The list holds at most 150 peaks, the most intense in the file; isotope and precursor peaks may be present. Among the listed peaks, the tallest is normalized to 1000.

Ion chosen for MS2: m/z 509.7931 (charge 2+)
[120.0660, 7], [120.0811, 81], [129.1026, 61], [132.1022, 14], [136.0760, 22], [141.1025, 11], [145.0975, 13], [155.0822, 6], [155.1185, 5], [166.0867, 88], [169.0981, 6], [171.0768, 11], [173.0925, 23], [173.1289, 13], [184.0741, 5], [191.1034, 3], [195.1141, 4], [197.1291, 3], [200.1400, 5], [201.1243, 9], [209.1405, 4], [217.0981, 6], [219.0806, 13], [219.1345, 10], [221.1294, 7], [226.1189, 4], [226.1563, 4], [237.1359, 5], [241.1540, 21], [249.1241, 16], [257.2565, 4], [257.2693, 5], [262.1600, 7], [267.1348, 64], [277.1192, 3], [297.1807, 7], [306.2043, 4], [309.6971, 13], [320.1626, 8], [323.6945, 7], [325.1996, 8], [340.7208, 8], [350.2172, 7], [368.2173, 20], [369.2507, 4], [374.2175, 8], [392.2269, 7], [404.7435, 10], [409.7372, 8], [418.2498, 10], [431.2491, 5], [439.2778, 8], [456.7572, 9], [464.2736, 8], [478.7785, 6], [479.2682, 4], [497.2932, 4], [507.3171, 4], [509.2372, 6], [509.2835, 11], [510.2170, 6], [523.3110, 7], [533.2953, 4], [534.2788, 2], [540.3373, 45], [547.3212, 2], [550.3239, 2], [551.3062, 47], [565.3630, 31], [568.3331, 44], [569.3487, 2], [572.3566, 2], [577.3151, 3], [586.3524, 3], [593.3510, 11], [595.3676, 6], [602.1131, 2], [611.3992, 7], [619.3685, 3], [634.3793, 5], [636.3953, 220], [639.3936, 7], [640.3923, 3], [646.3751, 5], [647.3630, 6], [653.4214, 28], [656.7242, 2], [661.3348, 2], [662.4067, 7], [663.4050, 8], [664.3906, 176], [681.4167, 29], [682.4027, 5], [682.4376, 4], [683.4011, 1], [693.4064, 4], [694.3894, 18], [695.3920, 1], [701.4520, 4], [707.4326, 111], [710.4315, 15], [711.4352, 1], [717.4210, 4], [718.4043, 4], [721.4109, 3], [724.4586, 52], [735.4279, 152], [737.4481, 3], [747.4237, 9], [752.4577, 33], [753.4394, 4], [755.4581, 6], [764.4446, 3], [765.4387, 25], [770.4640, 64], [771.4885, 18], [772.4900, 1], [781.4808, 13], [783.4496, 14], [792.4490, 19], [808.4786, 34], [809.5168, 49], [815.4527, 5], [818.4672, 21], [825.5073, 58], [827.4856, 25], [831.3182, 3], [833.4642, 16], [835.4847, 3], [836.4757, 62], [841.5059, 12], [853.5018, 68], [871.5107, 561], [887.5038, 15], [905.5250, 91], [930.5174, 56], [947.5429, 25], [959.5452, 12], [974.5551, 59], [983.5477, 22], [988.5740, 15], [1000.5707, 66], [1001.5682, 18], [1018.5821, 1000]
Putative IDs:
1) APRRSIATF	0.99
PTMs: none
Calculated mass: 1017.5720 Da
Mass error: -0.3 ppm
Bonds covered: 8 of 8
Species: Homo sapiens
Stretches of unproven order: none
Explained peaks: 120.0811 immonium F | 141.1025 a2 | 166.0867 y1 | 169.0981 b2 | 241.1540 b4^2 | 249.1241 y2-H2O | 267.1348 y2 | 320.1626 y3-H2O | 325.1996 b3 | 368.2173 b7-NH3^2 | 418.2498 b8-H2O^2 | 464.2736 b4-NH3 | 497.2932 int(PRRS) | 540.3373 a5 | 550.3239 b5-H2O | 551.3062 b5-NH3 | 568.3331 b5 | 653.4214 a6 | 663.4050 b6-H2O | 664.3906 b6-NH3 | 681.4167 b6 | 694.3894 y6 | 695.3920 y6 M+1 | 724.4586 a7 | 735.4279 b7-NH3 | 752.4577 b7 | 825.5073 a8 | 833.4642 y7-NH3 | 835.4847 b8-H2O | 836.4757 b8-NH3 | 853.5018 b8 | 930.5174 y8-NH3 | 947.5429 y8 | 1018.5821 precursor

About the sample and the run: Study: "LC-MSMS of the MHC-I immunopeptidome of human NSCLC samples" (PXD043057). The specimen is from Homo sapiens. Experimental condition: material: lung tumor tissue; clinical group: non-small cell lung carcinoma; extract: MHC class I immunoprecipitation (W6/32), eluted peptides. Protease: none. Instrument: orbitrap.